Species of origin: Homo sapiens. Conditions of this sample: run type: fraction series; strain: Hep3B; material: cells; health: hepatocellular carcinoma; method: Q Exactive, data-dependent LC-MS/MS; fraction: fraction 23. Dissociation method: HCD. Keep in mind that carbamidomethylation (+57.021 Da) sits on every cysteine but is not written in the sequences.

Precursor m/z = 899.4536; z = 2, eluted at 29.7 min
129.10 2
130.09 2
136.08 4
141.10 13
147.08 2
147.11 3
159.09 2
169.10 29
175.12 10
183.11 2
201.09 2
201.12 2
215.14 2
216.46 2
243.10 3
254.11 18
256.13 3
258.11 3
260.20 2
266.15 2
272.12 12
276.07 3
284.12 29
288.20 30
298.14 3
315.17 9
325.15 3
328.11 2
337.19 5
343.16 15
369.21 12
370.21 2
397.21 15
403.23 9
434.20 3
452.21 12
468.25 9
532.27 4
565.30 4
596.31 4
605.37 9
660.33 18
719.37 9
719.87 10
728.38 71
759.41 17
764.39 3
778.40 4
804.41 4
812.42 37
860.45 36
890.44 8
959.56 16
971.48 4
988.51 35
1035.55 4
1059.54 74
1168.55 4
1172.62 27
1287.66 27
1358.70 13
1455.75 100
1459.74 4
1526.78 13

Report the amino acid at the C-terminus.
Arginine, R.

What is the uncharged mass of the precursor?
With 1.00728 as the proton mass, (m/z − 1.00728) × 2 = 1796.893 Da.

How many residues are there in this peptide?
17 residues in total.

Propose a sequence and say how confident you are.
1) SSPAPADIAQTVQEDLR (prob. 0.99)

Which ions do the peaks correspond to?
int. PA-28 141.10 | a2 147.08 | int. PA 169.10 | y1 175.12 | int. TV-18 183.11 | int. TV 201.12 | b3-18 254.11 | int. SPA 256.13 | int. QE 258.11 | int. PAP 266.15 | b3 272.12 | int. PAD 284.12 | y2 288.20 | a4 315.17 | b4-18 325.15 | int. PAPA 337.19 | b4 343.16 | int. PADI 397.21 | y3 403.23 | int. PAPAD 452.21 | int. PADIA 468.25 | y4 532.27 | int. PAPADI 565.30 | int. PADIAQ 596.31 | y5 660.33 | y13-18(2+) 719.37 | y13-17(2+) 719.87 | y13(2+) 728.38 | y6 759.41 | y15(2+) 812.42 | y7 860.45 | p-18(2+) 890.44 | y8-17 971.48 | y8 988.51 | y9 1059.54 | y10 1172.62 | y11 1287.66 | y12 1358.70 | y13 1455.75 | y14 1526.78